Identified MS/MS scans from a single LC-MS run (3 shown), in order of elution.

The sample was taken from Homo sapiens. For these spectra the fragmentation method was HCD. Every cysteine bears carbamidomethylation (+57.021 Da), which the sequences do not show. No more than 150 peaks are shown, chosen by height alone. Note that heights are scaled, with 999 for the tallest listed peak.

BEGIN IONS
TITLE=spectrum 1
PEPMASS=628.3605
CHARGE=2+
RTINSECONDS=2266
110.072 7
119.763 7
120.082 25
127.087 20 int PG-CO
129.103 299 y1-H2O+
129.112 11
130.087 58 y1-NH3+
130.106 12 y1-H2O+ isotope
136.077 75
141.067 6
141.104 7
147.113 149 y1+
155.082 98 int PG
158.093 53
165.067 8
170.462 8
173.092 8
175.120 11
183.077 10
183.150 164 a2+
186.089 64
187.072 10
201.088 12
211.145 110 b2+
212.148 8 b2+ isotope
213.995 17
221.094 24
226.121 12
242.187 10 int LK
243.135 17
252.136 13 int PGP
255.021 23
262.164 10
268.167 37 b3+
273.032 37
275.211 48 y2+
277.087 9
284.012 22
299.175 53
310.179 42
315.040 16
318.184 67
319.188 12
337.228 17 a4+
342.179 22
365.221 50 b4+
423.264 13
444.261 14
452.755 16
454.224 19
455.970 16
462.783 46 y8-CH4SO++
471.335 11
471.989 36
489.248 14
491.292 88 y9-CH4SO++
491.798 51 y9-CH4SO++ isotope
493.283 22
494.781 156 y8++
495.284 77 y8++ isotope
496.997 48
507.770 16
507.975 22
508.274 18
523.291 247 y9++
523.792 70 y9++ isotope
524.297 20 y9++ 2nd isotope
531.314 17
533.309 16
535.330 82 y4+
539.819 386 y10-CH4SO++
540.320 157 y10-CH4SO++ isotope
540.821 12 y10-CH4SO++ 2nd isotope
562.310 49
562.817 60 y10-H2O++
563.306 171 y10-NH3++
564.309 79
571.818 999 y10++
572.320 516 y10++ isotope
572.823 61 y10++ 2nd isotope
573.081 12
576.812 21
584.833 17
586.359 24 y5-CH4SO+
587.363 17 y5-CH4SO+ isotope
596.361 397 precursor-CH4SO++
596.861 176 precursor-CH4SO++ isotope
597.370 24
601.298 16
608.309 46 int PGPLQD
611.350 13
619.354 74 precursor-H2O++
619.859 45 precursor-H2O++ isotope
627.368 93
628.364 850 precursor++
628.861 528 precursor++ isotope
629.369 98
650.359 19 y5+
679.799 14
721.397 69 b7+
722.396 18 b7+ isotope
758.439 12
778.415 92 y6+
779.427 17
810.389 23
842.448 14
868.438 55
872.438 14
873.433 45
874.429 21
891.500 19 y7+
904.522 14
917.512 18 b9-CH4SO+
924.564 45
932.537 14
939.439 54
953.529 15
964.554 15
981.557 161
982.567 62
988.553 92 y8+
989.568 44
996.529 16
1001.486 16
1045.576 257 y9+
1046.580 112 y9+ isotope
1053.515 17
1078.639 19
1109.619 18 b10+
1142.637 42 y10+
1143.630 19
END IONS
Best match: LPGPLQDM[Oxidation]LKK
Reliability: 99%
Monoisotopic mass: 1254.7006 Da
Backbone bonds with an ion: 9 of 10

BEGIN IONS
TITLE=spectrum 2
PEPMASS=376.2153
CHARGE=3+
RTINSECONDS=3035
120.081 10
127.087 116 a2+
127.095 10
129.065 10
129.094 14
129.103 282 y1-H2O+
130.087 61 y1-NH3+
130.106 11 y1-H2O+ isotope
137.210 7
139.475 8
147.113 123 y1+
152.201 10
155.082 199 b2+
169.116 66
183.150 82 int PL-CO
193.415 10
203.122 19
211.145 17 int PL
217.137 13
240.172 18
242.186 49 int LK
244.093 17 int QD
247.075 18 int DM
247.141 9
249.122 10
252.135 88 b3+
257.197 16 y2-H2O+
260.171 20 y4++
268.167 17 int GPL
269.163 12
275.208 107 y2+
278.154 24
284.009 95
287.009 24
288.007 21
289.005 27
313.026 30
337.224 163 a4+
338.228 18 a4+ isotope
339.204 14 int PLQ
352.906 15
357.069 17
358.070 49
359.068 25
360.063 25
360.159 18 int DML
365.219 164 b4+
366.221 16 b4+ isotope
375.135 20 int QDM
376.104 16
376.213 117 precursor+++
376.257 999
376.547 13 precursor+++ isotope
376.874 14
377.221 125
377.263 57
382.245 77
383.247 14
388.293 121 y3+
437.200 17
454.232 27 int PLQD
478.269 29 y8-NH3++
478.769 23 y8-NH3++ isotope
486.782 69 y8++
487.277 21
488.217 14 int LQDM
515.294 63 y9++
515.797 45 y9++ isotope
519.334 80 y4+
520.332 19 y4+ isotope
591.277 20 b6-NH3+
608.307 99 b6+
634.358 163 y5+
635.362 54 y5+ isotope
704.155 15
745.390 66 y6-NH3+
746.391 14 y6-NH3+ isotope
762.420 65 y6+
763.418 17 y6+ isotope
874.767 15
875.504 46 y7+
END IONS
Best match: PGPLQDMLKK
Reliability: 99%
Monoisotopic mass: 1125.6216 Da
Backbone bonds with an ion: 9 of 9

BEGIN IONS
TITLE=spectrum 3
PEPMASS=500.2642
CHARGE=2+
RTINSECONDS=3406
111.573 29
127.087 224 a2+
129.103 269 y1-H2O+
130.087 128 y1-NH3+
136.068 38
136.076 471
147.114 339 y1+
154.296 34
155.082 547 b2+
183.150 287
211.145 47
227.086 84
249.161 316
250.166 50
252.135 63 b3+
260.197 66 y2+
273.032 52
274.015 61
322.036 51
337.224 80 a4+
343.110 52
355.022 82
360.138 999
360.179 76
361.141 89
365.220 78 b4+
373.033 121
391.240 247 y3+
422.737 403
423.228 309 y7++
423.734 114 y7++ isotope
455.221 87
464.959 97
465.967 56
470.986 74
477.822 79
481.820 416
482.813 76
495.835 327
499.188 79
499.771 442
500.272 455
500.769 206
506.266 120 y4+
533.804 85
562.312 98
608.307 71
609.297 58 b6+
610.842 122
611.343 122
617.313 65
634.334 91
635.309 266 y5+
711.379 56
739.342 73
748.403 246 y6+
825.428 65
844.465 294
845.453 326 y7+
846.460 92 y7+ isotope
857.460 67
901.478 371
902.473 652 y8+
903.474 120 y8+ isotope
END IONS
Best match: PGPLQ[Deamidated]DMLK
Reliability: 99%
Monoisotopic mass: 998.5107 Da
Backbone bonds with an ion: 8 of 8